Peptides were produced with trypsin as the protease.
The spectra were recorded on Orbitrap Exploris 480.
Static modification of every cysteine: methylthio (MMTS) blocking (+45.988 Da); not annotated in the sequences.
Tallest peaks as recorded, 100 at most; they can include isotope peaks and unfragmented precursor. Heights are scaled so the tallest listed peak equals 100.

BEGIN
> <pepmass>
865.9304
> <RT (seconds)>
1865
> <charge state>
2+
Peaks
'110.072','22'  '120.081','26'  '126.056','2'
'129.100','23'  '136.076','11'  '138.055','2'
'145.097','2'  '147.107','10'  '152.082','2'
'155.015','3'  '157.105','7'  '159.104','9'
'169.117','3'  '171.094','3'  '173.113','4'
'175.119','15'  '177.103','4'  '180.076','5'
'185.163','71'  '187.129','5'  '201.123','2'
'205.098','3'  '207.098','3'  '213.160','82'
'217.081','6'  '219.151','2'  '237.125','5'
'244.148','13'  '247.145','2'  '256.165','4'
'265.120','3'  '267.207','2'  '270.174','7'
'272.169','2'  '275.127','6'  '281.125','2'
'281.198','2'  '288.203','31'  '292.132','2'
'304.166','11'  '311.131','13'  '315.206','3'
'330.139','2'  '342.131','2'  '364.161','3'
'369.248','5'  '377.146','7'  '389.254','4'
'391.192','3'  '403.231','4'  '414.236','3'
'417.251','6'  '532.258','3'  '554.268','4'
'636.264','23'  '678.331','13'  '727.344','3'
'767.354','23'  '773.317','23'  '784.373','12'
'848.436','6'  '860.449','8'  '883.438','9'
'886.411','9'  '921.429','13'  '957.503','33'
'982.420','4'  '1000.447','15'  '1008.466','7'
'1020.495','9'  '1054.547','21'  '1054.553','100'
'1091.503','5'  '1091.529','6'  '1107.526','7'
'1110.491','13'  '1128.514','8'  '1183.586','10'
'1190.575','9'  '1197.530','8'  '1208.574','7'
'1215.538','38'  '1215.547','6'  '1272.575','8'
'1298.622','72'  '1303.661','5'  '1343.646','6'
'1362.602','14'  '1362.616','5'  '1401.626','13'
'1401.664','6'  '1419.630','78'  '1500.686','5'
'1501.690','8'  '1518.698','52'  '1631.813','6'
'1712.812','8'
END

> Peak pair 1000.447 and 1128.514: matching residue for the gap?
The interval measures 128.067 and matches glutamine (Q), residue mass 128.059.

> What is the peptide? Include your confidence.
1. VLVGFSQNLHHSTYE 99%

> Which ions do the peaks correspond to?
Imm-H (110.072); Imm-F (120.081); Imm-Y (136.076); internal-GF-CO (177.103); a2 (185.163); internal-GF (205.098); b2 (213.160); internal-TY-CO (237.125); internal-TY (265.120); internal-HH (275.127); internal-GFS (292.132); internal-VGF (304.166); internal-SQN (330.139); b4 (369.248); internal-LVGF (417.251); y5 (636.264); y6 (773.317); y7 (886.411); y8-H2O (982.420); y8 (1000.447); y9-H2O (1110.491); y9 (1128.514); y10-H2O (1197.530); y10 (1215.538); y11 (1362.602); y12-H2O (1401.626); y12 (1419.630); y13-H2O (1500.686); y13-NH3 (1501.690); y13 (1518.698)

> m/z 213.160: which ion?
Assignment for m/z 213.160: b2, i.e. the first 2 residues (VL), charge 1+.

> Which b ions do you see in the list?
b2 and b4.

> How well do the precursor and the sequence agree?
The theoretical value, m/z 865.9285, yields a relative error of +2.2 ppm.

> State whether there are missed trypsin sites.
Zero missed sites.